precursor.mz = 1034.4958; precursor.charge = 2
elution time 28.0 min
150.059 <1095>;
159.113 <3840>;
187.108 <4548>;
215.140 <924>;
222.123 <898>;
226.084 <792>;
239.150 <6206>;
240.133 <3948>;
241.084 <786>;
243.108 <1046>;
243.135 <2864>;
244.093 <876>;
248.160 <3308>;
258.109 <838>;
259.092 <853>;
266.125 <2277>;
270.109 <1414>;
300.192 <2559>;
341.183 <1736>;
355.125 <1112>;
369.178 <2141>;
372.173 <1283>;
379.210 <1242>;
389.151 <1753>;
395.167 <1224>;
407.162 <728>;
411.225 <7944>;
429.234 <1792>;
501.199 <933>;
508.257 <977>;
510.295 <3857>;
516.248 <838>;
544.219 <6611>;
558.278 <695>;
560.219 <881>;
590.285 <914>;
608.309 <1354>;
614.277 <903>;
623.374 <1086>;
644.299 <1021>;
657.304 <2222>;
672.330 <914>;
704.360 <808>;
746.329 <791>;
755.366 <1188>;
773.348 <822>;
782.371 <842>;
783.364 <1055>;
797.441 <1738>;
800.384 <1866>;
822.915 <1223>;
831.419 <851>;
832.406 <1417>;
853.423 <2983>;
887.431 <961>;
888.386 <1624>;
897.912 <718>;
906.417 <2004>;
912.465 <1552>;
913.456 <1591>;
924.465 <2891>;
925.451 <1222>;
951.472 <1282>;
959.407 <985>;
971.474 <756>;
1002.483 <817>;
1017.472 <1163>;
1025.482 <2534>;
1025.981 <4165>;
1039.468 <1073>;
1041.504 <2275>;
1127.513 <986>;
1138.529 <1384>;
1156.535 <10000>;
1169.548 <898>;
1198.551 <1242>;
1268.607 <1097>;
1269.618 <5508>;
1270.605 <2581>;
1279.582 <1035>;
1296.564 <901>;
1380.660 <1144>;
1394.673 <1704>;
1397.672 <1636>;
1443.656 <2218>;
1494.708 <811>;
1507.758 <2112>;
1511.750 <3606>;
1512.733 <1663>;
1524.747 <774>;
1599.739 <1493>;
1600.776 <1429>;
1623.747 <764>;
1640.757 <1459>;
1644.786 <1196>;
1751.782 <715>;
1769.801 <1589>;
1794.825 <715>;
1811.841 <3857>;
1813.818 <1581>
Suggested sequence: QKPDGVFQEDAPVIHQEM (prob. 99%)
Chemical formula: C90H138N24O30S; Theoretical neutral mass: 2066.9731 Da; Backbone bonds with an ion: 9 of 17; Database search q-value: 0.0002; Measured neutral mass: 2066.977 Da; Specificity: one end was not made by the enzyme; Stretches of unproven order: Q1-K2, P3-D4, G5-V6, F7-D10, P12-V13, Q16-E17
Peak labels:
544.219 y4+
239.150 b2-H2O+
1025.981 precursor-NH3++
240.133 b2-NH3+
1811.841 y16+
853.423 y7+
924.465 y8+
1025.482 precursor-H2O++
657.304 y5+
1443.656 y12+
369.178 internal PDGV
1507.758 b14-NH3+
906.417 y16++
800.384 y14++
389.151 y3-H2O+
341.183 internal KPD
1394.673 b13-NH3+
1599.739 y14+
270.109 internal PDG
608.309 b6-NH3+
951.472 b17-NH3++
379.210 internal IHQ
1198.551 b11-NH3+
395.167 internal HQE
822.915 b15-NH3++
1644.786 b15-NH3+
755.366 b7-NH3+
150.059 y1+
1279.582 y11-NH3+
1127.513 b10-NH3+
508.257 b5-H2O+
831.419 b15++
516.248 internal PDGVF
1524.747 b14+
407.162 y3+
897.912 y16-NH3++
1794.825 y16-NH3+

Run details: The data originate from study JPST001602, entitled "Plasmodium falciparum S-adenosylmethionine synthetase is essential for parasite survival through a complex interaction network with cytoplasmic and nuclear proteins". Enzyme used for proteolysis: trypsin. Ions fragmented via HCD.